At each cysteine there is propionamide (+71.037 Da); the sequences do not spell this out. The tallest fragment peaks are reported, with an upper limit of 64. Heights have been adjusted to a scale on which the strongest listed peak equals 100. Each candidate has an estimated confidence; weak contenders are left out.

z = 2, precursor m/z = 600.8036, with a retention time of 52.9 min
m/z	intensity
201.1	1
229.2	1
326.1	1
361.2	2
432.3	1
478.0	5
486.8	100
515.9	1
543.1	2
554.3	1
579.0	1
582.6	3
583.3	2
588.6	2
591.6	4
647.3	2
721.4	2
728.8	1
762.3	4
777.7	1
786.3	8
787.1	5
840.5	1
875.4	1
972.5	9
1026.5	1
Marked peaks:
m/z 361.2: y2 +WR
m/z 647.3: y5 +NTA
m/z 762.3: y6 +D
m/z 972.5: y8 +PL
m/z 486.8: y8^2
m/z 229.2: b2 +DL
m/z 326.1: b3 +P
m/z 554.3: b5 +LD
m/z 840.5: b8 +NTA
m/z 1026.5: b9 +W
m/z 478.0: y8-H2O^2
Possible peptides:
  DLPLDNTAWR [99%]
Chemical formula: C53H81N15O17 | Theoretical neutral mass: 1199.5935 Da | Intensity explained: 78% | Bonds covered: 6 of 9 | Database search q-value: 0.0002 | Order taken from the database: D1-L2, N6-A8

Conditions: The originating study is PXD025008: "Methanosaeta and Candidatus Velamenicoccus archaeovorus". Sample conditions: run type: fraction series; organism: Methanosaeta and Candidatus Velamenicoccus archaeovorus (enrichment culture); material: cells; medium: methanogenic medium with limonene as carbon source; extract: 10 000 S pellet (10kS cells); fraction: gel slice 02. Peptides were generated by digestion with trypsin. These are CID spectra acquired on LTQ Orbitrap Velos. MS2 resolution: low (0.5 m/z tolerance).